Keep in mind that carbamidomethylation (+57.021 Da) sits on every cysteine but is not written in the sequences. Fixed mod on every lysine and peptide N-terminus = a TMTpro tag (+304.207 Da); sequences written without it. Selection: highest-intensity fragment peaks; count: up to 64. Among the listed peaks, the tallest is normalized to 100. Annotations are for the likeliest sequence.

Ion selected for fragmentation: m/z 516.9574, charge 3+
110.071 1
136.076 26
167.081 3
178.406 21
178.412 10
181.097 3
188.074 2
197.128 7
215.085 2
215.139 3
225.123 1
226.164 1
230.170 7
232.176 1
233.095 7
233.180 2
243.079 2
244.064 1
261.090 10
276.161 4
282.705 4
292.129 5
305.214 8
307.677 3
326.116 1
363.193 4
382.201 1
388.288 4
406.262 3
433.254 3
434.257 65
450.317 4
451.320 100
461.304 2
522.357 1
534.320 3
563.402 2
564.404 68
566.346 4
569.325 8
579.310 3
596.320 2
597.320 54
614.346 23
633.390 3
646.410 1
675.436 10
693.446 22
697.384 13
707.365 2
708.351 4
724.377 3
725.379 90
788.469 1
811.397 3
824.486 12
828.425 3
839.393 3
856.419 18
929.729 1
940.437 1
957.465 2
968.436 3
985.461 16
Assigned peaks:
451.320: y1
226.164: y1^2
564.404: y2
282.705: y2^2
693.446: y3
824.486: y4
434.257: b1
597.320: b2
725.379: b3
856.419: b4
985.461: b5
675.436: y3-18
579.310: b2-18
707.365: b3-18
708.351: b3-17
839.393: b4-17
968.436: b5-17
406.262: a1
569.325: a2
697.384: a3
828.425: a4
957.465: a5
233.095: ME-28 internal
243.079: ME-18 internal
261.090: ME internal
292.129: YQ internal
136.076: Imm-Y
305.214: whole tag
Rank 1: EYQMELK (very high)
Elemental formula: C57[13C]14H115N11[15N]4O20S
Intensity explained: 80%
Bonds covered: 6 of 6
Observed mass: 1547.850 Da

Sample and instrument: The sample is from Homo sapiens. For digestion, trypsin was used. Data were collected with HCD fragmentation on Orbitrap Fusion Lumos.